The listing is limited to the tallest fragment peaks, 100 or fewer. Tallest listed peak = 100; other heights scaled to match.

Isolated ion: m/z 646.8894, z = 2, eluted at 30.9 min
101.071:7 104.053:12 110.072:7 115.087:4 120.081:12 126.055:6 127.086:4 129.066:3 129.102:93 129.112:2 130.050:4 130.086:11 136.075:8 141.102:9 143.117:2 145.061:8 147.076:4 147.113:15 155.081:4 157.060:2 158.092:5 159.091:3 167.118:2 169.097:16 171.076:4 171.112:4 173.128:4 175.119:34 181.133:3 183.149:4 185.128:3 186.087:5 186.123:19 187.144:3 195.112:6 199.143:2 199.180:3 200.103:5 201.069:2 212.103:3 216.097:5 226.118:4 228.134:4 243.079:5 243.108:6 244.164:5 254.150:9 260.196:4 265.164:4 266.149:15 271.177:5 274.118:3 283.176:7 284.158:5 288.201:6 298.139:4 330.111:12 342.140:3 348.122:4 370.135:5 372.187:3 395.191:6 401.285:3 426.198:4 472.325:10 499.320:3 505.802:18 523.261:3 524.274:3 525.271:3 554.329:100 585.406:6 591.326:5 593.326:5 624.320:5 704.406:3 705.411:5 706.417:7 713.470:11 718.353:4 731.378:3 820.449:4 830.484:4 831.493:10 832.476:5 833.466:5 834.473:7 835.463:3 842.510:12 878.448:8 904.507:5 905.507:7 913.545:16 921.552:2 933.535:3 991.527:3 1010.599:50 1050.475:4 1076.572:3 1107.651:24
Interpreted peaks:
* 175.119 = y1
* 288.201 = y2
* 401.285 = y3
* 472.325 = y4
* 585.406 = y5
* 713.470 = y6
* 842.510 = y7
* 913.545 = y8
* 1010.599 = y9
* 505.802 = y9²⁺
* 1107.651 = y10
* 554.329 = y10²⁺
* 186.123 = b2
* 283.176 = b3
* 158.092 = y1-NH3
* 271.177 = y2-NH3
* 169.097 = b2-NH3
* 265.164 = b3-H2O
* 266.149 = b3-NH3
* 167.118 = internal PP-CO
* 185.128 = internal IA
* 195.112 = internal PP
* 298.139 = internal PAE
* 395.191 = internal PPAE
* 426.198 = internal PAEQ
* 101.071 = immonium Q
* 129.112 = immonium R
Likeliest peptide: GKPPAEQIALLR, almost certain
Formula: C58H101N17O16
Mass error: +2.3 ppm
Share of listed intensity explained: 46%
Bond coverage: 10 of 11
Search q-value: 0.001
Protein: Phospholipid/glycerol acyltransferase domain-containing protein (PCOR1329_LOCUS8682, A0ABN9Q7S5)
Order not fixed by the main ion series: G1-K2

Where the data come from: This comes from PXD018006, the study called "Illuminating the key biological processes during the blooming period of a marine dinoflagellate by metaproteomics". Sample species: Prorocentrum donghaiense. The protease used was trypsin. Recorded with HCD fragmentation (instrument: Q Exactive HF).